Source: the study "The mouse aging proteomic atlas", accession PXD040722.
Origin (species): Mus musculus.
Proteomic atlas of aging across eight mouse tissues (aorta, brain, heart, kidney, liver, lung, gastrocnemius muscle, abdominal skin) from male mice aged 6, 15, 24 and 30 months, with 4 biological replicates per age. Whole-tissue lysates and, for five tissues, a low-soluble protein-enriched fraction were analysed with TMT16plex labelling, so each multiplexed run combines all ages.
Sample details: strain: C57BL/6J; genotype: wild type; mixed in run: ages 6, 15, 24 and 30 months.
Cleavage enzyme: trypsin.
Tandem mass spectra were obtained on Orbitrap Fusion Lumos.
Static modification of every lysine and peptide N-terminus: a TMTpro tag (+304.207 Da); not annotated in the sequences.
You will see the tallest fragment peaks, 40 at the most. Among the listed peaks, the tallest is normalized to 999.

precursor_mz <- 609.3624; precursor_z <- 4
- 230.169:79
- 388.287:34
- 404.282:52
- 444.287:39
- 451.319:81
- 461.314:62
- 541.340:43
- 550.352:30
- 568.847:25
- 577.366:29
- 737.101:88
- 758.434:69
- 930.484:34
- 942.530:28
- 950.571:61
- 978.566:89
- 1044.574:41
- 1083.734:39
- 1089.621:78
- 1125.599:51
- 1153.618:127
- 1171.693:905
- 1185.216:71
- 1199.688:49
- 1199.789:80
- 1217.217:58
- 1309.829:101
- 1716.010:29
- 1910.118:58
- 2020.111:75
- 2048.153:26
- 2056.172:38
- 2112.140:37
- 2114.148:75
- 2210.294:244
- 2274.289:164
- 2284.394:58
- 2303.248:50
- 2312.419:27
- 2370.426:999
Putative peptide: RPPPPEM[+15.9949]PESLKK
Probability: 85%
Modified residues: oxidation on M7 | Chemical formula: C91[13C]21H187N21[15N]6O29S | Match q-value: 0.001
Peak identities:
m/z 451.319: y1
m/z 461.314: b1
m/z 541.340: b2-NH3
m/z 950.571: a6
m/z 978.566: b6
m/z 1083.734: y4
m/z 1125.599: b7
m/z 1309.829: y6
m/z 1716.010: y10-CH4SO
m/z 1910.118: y12-CH4SO